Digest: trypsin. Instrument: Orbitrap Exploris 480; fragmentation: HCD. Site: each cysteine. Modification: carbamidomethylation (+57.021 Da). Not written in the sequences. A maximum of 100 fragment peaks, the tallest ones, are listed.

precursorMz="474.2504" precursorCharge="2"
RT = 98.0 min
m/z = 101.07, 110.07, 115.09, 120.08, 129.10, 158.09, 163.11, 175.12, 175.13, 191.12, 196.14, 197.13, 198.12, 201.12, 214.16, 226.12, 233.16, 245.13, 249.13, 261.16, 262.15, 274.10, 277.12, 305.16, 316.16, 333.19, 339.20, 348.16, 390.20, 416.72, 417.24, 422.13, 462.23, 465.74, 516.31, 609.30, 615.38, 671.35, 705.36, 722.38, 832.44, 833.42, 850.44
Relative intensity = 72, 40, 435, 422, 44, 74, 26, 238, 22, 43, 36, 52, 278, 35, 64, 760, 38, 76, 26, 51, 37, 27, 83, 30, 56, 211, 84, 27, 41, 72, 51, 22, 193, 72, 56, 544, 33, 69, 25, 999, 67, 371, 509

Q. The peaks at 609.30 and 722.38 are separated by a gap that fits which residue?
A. A residue mass of 113.08, that of leucine or isoleucine (L/I), matches the observed gap of 113.08.

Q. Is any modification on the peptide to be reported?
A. None.

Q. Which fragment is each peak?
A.
* 101.07 = immonium Q
* 120.08 = immonium F
* 158.09 = y1-NH3
* 175.12 = y1
* 198.12 = a2
* 226.12 = b2
* 233.16 = int. LF-CO
* 245.13 = y2-NH3
* 261.16 = int. LF
* 262.15 = y2
* 277.12 = int. FE
* 316.16 = y3-NH3
* 333.19 = y3
* 339.20 = b3
* 348.16 = int. FEA
* 390.20 = int. LFE
* 416.72 = y7-H2O^2+
* 462.23 = y4
* 465.74 = precursor-NH3^2+
* 609.30 = y5
* 705.36 = y6-NH3
* 722.38 = y6
* 832.44 = y7-H2O
* 833.42 = y7-NH3
* 850.44 = y7

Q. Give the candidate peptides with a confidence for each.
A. PQLFEASR
Assignment confidence: 99%
Close rivals: nothing close

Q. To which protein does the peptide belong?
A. Heavy metal cation tricomponent efflux membrane fusion protein NimB (CzcB-like) (nimB, Q1LBD5), residues 108 to 115.

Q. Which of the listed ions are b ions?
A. b2 and b3.